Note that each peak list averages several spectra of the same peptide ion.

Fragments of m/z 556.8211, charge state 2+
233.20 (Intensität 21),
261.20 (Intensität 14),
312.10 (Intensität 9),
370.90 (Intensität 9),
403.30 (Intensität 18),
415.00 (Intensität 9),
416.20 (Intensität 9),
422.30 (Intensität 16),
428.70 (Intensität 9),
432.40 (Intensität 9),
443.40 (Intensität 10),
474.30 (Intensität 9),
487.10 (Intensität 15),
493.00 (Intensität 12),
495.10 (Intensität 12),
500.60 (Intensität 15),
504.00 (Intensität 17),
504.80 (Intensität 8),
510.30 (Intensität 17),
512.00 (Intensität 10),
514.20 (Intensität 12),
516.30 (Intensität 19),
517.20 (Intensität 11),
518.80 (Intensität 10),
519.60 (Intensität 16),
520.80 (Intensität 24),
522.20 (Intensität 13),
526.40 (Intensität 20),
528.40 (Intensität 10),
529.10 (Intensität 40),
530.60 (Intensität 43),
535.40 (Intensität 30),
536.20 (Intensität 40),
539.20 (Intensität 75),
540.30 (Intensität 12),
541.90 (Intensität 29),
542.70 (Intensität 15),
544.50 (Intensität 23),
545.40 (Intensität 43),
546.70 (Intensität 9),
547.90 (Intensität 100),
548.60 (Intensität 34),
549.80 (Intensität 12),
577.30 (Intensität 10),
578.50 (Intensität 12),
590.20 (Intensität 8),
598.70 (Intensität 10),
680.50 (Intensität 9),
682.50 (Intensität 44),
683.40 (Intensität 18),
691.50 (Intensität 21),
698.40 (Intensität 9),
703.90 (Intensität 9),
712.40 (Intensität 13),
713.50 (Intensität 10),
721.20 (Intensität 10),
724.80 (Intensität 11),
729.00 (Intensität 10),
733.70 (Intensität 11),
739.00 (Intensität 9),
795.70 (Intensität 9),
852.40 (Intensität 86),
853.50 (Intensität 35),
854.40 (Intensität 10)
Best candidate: LFGLFITSSK (99%)
Mods: none
Elemental formula: C54H85N11O14
Intensity explained: 33%
Bonds covered: 4 of 9
Residues whose order the peaks leave open: L1-F2, G3-L4, T7-K10
Ion assignments:
233.20 (Intensität 21) a2,
261.20 (Intensität 14) b2,
312.10 (Intensität 9) none,
370.90 (Intensität 9) none,
403.30 (Intensität 18) a4,
415.00 (Intensität 9) none,
416.20 (Intensität 9) none,
422.30 (Intensität 16) y4,
428.70 (Intensität 9) none,
432.40 (Intensität 9) none,
443.40 (Intensität 10) none,
474.30 (Intensität 9) none,
487.10 (Intensität 15) none,
493.00 (Intensität 12) none,
495.10 (Intensität 12) none,
500.60 (Intensität 15) none,
504.00 (Intensität 17) none,
504.80 (Intensität 8) none,
510.30 (Intensität 17) none,
512.00 (Intensität 10) none,
514.20 (Intensität 12) none,
516.30 (Intensität 19) none,
517.20 (Intensität 11) none,
518.80 (Intensität 10) none,
519.60 (Intensität 16) none,
520.80 (Intensität 24) none,
522.20 (Intensität 13) none,
526.40 (Intensität 20) none,
528.40 (Intensität 10) none,
529.10 (Intensität 40) none,
530.60 (Intensität 43) none,
535.40 (Intensität 30) y5,
536.20 (Intensität 40) none,
539.20 (Intensität 75) none,
540.30 (Intensität 12) none,
541.90 (Intensität 29) none,
542.70 (Intensität 15) none,
544.50 (Intensität 23) none,
545.40 (Intensität 43) none,
546.70 (Intensität 9) none,
547.90 (Intensität 100) parent-H2O 2+,
548.60 (Intensität 34) none,
549.80 (Intensität 12) none,
577.30 (Intensität 10) none,
578.50 (Intensität 12) b5,
590.20 (Intensität 8) none,
598.70 (Intensität 10) none,
680.50 (Intensität 9) none,
682.50 (Intensität 44) y6,
683.40 (Intensität 18) y6 isotope,
691.50 (Intensität 21) b6,
698.40 (Intensität 9) none,
703.90 (Intensität 9) none,
712.40 (Intensität 13) none,
713.50 (Intensität 10) none,
721.20 (Intensität 10) none,
724.80 (Intensität 11) none,
729.00 (Intensität 10) none,
733.70 (Intensität 11) none,
739.00 (Intensität 9) none,
795.70 (Intensität 9) none,
852.40 (Intensität 86) y8,
853.50 (Intensität 35) y8 isotope,
854.40 (Intensität 10) none

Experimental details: This one is from Schizosaccharomyces pombe. The data were collected using CID fragmentation. The fragment scans are low resolution (about ±0.5 m/z).